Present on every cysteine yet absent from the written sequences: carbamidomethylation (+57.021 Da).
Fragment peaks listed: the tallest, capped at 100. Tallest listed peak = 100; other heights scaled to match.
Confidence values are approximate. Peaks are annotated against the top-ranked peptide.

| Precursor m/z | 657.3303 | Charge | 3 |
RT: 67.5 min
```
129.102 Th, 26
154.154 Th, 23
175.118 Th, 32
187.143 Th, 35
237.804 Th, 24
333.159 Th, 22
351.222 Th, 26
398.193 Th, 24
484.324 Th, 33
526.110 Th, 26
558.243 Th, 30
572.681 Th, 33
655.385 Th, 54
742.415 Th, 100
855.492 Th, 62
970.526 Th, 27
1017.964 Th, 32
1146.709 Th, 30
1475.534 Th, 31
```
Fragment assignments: {"y1 +R": 175.118, "y4 +PVL": 484.324, "y6 +GN": 655.385, "y7 +S": 742.415, "y8 +L": 855.492, "y9 +D": 970.526, "b9++": 558.243}
Sequences that fit:
1. GSESHK[+114.0429]M[+15.9949]IDLSGNPVLR (confidence 0.90)
Mods: a diglycine remnant of ubiquitin on K6 and oxidation on M7
Theoretical neutral mass: 1968.9687 Da
Bond coverage: 6 of 16
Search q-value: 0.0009
Protein match: CDP-diacylglycerol--inositol 3-phosphatidyltransferase (CDIPT, O14735)
Neutral mass: 1968.969 Da

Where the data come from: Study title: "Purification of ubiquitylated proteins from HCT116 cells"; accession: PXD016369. Organism: Homo sapiens. Conditions of this sample: strain: HCT116; material: cells; health: colon carcinoma; treatment: untreated; dose: 0 M; time: 0 min; extract: di-Gly peptide enrichment of TUBE-captured ubiquitylated proteins. Enzyme used for proteolysis: trypsin. The instrument used was Q Exactive.